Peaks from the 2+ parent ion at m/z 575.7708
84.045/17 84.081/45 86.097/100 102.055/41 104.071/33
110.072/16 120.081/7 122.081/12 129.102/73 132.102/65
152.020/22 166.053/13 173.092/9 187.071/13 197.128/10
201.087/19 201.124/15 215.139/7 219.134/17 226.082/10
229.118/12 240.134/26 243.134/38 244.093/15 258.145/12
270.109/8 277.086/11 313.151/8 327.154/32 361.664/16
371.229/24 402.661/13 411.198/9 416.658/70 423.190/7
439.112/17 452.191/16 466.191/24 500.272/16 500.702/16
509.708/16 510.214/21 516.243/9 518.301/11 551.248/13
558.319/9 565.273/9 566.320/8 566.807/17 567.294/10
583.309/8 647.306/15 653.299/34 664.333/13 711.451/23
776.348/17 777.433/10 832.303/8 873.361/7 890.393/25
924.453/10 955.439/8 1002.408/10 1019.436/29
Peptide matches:
  KELEM[+15.9949]ENEL	99%
Elemental formula: C47H79N11O20S
Theoretical neutral mass: 1149.5224 Da
Precursor mass error: +4.1 ppm
Explained intensity: 40%
Bonds covered: 7 of 8
Protein match: Centriole and centriolar satellite protein OFD1 (OFD1, O75665)
Position in protein: 932-940
Residues whose order the peaks leave open: K1-E2
Explained peaks: imm E-H2O at 84.045; imm K-NH3 at 84.081; imm L/I at 86.097; imm E at 102.055; y1 at 132.102; b2-H2O at 240.134; y2-H2O at 243.134; b2 at 258.145; b3 at 371.229; b4 at 500.272; b5-CH4SO at 583.309; b5 at 647.306; b6 at 776.348; b7-NH3 at 873.361; b7 at 890.393; b8-CH4SO at 955.439; b8-NH3 at 1002.408; b8 at 1019.436

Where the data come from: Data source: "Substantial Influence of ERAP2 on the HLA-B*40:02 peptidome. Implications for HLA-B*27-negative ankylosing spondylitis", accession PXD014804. Sample: Homo sapiens. Sample details: strain: HMy2.C1R transfected with HLA-B*40:02; material: B lymphoblastoid cells; extract: HLA class I-bound peptides (W6/32 immunoaffinity, acid elution). No protease step here; the peptides were measured undigested. Fragmentation: HCD; instrument: Q Exactive.